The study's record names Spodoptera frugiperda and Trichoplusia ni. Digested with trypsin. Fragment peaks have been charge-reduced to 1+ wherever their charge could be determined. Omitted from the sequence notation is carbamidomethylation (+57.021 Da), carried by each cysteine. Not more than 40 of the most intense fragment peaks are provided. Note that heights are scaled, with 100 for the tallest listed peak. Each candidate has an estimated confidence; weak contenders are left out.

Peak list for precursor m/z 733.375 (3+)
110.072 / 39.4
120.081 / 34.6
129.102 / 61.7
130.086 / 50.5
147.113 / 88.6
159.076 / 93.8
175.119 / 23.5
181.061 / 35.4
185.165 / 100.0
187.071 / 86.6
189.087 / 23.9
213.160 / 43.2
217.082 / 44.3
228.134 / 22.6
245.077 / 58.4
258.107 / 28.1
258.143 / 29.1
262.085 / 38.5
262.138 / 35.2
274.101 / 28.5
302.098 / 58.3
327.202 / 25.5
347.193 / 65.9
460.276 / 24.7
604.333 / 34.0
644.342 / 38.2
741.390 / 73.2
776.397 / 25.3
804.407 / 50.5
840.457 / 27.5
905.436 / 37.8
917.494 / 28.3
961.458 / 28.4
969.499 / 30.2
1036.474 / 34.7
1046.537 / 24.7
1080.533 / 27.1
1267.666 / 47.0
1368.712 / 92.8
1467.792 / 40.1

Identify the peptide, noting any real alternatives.
1. VLNM[Oxidation]EQVTGLQEVHTLQDK, probability 0.99

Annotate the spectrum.
H immonium 110.072
y1-H2O 129.102
y1-NH3 130.086
y1 147.113
internal-TG 159.076
a2 185.165
b2 213.160
internal-LN 228.134
internal-EQ 258.107
internal-VTG 258.143
internal-NM[Oxidation] 262.085
y2 262.138
b3 327.202
y5 604.333
y6 741.390
y7 840.457
y8 969.499
y9-NH3 1080.533
y11 1267.666
y12 1368.712
y13 1467.792

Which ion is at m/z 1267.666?
mz=1267.666; ion=y11; description=the last 11 residues (GLQEVHTLQDK), charge 1+

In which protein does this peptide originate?
SFRICE_002542 (SFRICE_002542, A0A2H1WZ37, Spodoptera frugiperda), residues 396 to 414; the same sequence is also encoded elsewhere (other genes: 1).